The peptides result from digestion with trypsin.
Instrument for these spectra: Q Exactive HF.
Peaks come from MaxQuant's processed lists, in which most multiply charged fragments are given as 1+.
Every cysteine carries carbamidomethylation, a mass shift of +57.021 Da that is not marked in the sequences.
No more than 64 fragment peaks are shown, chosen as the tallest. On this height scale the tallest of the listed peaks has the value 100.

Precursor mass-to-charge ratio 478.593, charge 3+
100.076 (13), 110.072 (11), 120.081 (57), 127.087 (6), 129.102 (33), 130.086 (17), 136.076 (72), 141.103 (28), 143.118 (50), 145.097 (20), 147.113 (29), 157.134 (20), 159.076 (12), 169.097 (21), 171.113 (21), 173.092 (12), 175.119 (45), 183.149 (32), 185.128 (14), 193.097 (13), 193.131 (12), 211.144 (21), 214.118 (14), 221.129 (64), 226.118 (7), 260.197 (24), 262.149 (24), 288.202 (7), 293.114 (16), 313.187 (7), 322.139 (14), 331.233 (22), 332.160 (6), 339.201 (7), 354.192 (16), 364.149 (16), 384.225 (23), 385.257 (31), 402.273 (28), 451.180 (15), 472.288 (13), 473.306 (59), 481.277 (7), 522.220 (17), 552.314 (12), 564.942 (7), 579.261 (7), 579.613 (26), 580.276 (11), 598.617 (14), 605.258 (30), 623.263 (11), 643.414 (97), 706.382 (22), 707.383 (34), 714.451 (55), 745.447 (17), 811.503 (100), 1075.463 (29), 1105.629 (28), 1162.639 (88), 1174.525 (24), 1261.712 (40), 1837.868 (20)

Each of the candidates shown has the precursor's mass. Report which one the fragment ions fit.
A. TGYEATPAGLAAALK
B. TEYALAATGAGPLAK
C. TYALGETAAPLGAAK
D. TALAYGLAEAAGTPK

A
b and y ions matched in the spectrum: 13 for A, 2 for B, 2 for C and 2 for D.

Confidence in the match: near certain, 99%
Identified fragments:
y1-H2O 129.10
y1-NH3 130.09
imm. Y 136.08
y1 147.11
b2 159.08
int(AAA) 214.12
int(PAG) 226.12
y2 260.20
int(AGLA) 313.19
b3 322.14
y3 331.23
int(PAGL) 339.20
int(YEA) 364.15
y4 402.27
b4 451.18
y5 473.31
int(PAGLAA) 481.28
b5 522.22
b6-H2O 605.26
b6 623.26
y7 643.41
y8 714.45
y9 811.50